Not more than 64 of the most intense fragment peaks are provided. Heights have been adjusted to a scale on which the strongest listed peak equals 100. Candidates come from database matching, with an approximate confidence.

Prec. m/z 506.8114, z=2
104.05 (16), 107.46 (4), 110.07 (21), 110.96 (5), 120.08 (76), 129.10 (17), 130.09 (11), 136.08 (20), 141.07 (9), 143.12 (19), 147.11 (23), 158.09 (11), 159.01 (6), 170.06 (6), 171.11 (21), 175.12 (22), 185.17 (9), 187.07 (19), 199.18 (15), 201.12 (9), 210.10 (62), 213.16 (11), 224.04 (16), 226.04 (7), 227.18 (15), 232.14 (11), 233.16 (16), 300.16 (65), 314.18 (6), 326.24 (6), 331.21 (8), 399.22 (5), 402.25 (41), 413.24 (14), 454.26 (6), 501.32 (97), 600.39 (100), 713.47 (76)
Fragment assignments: 143.12 is int VA-CO, 158.09 is y1-NH3, 171.11 is int VA, 175.12 is y1, 185.17 is int LV-CO, 187.07 is b2, 199.18 is int IL-CO, 213.16 is int LV, 227.18 is int IL, 232.14 is y2, 300.16 is b3, 314.18 is y3-NH3, 326.24 is int ILV, 331.21 is y3, 402.25 is y4, 413.24 is b4, 501.32 is y5, 600.39 is y6, 713.47 is y7
Candidate peptides:
#1 ADILVVAVGR	very high
Modifications: none
Elemental formula: C45H81N13O13
Precursor error: +0.6 ppm
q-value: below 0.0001
Protein match: Bifunctional protein FolD (folD, P54382)
Position in protein: 202-211
Protein's organism: Bacillus subtilis
Residues the ladder does not order: A1-D2

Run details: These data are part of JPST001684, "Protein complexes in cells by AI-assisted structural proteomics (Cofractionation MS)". The sample derives from Bacillus subtilis subsp. subtilis str. 168. Experimental condition: strain: 168. Protease: trypsin. Instrument: Q Exactive.